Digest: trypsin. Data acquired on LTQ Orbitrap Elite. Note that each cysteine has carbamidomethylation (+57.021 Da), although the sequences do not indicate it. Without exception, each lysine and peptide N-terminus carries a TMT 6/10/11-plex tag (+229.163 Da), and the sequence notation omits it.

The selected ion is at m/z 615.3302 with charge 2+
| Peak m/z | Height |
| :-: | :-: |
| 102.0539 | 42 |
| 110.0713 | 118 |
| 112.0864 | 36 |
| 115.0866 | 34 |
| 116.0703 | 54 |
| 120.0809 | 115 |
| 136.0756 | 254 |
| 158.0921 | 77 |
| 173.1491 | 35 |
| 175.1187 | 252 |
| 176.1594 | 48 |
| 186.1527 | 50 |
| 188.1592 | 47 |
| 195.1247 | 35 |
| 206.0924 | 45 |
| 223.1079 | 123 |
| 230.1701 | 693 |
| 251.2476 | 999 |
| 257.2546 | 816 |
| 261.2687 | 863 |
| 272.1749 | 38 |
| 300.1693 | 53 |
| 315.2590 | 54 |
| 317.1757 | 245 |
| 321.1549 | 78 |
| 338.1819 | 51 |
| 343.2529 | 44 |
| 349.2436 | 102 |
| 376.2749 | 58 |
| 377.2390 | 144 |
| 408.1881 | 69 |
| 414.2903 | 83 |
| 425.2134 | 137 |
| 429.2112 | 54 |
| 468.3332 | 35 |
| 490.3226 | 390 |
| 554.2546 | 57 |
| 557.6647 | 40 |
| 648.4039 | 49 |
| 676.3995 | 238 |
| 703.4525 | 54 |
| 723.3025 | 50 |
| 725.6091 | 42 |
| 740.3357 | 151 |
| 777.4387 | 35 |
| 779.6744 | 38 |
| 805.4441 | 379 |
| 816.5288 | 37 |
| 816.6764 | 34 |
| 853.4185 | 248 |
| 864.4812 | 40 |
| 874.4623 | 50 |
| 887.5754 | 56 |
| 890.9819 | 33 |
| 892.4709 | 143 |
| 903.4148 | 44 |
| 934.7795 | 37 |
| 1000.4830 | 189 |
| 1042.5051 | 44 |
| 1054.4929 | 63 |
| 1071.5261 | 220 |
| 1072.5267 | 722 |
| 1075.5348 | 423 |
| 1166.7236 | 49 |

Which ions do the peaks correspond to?
102.0539: imm. E
112.0864: imm. R-NH3
120.0809: imm. F
136.0756: imm. Y
158.0921: y1-NH3+
175.1187: y1+
230.1701: tag ion
321.1549: y2-NH3+
338.1819: y2+
349.2436: a1+
377.2390: b1+
408.1881: y3-NH3+
425.2134: y3+
429.2112: internal LWE
490.3226: b2+
554.2546: y4+
648.4039: a3+
676.3995: b3+
723.3025: y5-NH3+
740.3357: y5+
805.4441: b4+
853.4185: y6+
864.4812: a5+
874.4623: b5-H2O+
892.4709: b5+

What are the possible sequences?
FLWESYR
Est. probability: 99%

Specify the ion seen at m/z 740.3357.
Assignment for m/z 740.3357: y5+, i.e. the last 5 residues (WESYR), charge 1+.

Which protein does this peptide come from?
Eukaryotic translation initiation factor 3 subunit A (MGAL_10B047468, A0A8B6EYI6), residues 152 to 158.

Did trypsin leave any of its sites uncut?
No, none.

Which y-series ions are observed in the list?
y1, y2, y3, y4, y5 and y6.